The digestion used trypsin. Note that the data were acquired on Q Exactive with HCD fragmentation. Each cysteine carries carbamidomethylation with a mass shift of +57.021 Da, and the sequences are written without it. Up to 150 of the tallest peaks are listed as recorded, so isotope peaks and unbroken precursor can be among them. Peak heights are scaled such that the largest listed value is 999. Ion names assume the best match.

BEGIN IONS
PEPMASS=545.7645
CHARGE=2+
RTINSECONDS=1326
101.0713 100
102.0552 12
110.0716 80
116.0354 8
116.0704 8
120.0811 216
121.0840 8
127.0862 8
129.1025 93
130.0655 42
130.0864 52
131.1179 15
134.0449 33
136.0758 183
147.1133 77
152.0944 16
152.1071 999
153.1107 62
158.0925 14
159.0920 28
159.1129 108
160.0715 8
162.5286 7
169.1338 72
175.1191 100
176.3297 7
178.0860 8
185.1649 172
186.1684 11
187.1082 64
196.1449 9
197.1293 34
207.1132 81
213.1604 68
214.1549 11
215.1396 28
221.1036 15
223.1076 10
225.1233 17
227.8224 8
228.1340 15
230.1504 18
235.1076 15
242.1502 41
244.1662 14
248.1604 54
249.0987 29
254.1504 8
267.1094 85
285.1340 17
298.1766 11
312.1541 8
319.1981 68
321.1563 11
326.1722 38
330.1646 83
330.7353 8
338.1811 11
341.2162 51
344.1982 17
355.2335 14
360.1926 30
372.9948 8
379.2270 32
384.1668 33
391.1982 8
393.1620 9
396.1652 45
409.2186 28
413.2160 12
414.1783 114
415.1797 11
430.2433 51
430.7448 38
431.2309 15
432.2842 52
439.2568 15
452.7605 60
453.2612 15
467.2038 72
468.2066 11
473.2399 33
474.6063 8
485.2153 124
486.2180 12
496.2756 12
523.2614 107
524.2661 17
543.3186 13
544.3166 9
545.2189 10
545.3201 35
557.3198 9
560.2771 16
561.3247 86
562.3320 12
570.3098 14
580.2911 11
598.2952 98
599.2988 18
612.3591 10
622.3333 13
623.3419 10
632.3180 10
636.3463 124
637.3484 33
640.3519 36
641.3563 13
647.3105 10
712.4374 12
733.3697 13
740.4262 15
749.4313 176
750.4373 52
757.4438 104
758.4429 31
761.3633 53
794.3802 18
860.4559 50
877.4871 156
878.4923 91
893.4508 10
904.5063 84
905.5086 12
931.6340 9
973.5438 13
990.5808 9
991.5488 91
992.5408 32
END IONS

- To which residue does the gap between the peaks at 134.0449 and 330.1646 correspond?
  The spacing comes out at 196.1197. That corresponds to lysine (K) with crotonylation, residue mass 196.1212.

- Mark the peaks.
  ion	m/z
y1	134.0449
y2	330.1646
b2	267.1094
b3	414.1783
b4	485.2153
b5	598.2952
b6	761.3633
y1-H2O	116.0354
y2-H2O	312.1541
b2-H2O	249.0987
b3-H2O	396.1652
b4-H2O	467.2038
b5-H2O	580.2911
a1	102.0552
a6	733.3697
internal-AIYK(+68.03)	544.3166
H immonium	110.0716
F immonium	120.0811
Y immonium	136.0758
F immonium isotope	121.0840
b3 isotope	415.1797
b4-H2O isotope	468.2066
b4 isotope	486.2180
b5 isotope	599.2988

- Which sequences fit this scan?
  #1 EHFAIYK(+68.03)D (0.99)

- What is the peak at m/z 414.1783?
  mz=414.1783; ion=b3; description=the first 3 residues (EHF), charge 1+

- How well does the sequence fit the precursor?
  Compared with the calculated m/z (545.7638), the error amounts to +1.2 ppm.